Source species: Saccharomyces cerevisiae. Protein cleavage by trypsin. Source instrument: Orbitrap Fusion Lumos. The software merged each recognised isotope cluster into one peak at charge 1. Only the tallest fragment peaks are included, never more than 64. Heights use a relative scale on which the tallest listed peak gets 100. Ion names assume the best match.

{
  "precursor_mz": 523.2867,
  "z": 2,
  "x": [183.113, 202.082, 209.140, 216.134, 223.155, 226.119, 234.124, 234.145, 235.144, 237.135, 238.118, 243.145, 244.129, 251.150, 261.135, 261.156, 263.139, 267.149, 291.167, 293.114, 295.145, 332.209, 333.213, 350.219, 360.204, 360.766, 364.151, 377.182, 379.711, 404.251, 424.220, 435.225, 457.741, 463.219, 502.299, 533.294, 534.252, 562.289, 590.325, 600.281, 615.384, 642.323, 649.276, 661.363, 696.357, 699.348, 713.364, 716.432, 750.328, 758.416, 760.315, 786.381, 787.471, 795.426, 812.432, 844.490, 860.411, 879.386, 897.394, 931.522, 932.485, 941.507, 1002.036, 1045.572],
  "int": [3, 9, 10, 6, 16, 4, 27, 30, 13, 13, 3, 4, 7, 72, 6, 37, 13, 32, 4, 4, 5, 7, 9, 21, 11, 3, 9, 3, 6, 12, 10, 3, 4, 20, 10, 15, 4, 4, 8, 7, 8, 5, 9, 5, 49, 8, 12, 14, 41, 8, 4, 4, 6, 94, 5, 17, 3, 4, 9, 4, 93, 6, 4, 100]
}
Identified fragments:
234.15,y2 +SK
333.21,y3 +V
404.25,y4 +A
533.29,y5 +E
267.15,y5^2+
696.36,y6 +Y
795.43,y7 +V
932.49,y8 +H
251.15,b2 +IH
350.22,b3 +V
642.32,b5 +YE
713.36,b6 +A
812.43,b7 +V
216.13,y2-18
457.74,y8-18^2+
332.21,b3-18
223.16,a2
1045.57,parent
209.14,int HV-28
235.14,int VY-28
237.14,int HV
263.14,int VY
293.11,int YE
364.15,int YEA
463.22,int VYEA
Peptide call: IHVYEAVSK (prob. 0.99)
Mass error: -1.5 ppm
Intensity explained: 66%
Bond coverage: 7 of 8
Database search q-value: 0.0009
Protein's organism: Saccharomyces cerevisiae
Cleavage: one end was not made by the enzyme
Order not shown by the fragments: S8-K9